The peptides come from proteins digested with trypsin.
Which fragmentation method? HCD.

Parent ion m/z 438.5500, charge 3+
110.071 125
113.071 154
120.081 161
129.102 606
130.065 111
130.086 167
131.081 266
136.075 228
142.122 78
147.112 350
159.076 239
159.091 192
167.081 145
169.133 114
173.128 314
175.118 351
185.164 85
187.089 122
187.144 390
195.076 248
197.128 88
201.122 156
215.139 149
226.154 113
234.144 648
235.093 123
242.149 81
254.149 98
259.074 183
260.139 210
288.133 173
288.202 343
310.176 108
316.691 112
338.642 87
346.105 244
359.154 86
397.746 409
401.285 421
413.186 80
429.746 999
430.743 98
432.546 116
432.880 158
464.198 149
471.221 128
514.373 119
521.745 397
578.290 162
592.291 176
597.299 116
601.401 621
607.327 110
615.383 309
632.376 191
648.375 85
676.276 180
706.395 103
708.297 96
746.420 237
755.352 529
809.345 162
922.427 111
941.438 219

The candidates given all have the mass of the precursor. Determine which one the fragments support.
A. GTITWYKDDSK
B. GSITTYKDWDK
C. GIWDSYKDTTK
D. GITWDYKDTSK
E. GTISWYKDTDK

Answer A: GTITWYKDDSK. Match counts for b and y ions: 10 for A, 1 for B, 1 for C, 3 for D and 4 for E.

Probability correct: 99%
Labelled peaks:
ion	m/z
y1-H2O	129.102
y1-NH3	130.086
a2	131.081
imm(Y)	136.075
y1	147.112
b2	159.076
imm(W)	159.091
y2	234.144
b3-H2O	254.149
y5-NH3++	288.133
internal KDD	359.154
precursor-H2O+++	432.546
precursor-H2O+++ isotope	432.880
y4	464.198
y7++	471.221
y8++	521.745
y9++	578.290
y5	592.291
y6	755.352
y7	941.438